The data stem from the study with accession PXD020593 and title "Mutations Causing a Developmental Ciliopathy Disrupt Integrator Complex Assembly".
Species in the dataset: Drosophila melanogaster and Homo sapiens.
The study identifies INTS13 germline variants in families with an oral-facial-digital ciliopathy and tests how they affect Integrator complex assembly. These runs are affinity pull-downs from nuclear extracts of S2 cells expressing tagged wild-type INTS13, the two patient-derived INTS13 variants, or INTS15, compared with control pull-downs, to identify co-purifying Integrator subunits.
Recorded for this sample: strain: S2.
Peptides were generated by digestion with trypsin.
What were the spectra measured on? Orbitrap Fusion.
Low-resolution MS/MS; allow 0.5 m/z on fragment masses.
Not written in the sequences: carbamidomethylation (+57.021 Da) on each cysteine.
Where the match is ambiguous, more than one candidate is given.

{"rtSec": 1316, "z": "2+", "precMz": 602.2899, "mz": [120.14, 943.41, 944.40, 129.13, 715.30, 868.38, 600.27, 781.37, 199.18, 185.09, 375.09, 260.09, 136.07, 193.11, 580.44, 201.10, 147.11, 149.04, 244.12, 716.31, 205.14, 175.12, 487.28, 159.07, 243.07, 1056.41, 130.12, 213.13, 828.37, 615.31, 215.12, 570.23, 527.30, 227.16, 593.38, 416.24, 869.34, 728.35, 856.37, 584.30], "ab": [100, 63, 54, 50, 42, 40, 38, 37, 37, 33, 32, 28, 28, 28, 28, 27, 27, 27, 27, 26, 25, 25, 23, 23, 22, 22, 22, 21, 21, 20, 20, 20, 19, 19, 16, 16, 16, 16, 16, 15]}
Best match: FGMSGTFEVTK
Match confidence: secure, 99%
PTMs: none; Elemental formula: C54H82N12O17S; Mass error: +0.9 ppm; Intensity explained: 21%; Protein match: Mediator of RNA polymerase II transcription subunit 17 (MED17, Q9VEC1); Organism: Drosophila melanogaster; Neutral mass: 1202.565 Da; Order not shown by the fragments: G5-F7, E8-T10
Matched peaks: [(129.13, "y1-H2O"), (147.11, "y1"), (205.14, "b2"), (593.38, "p-H2O²⁺"), (728.35, "b7"), (781.37, "y7"), (868.38, "y8"), (869.34, "y8+i"), (1056.41, "y10")]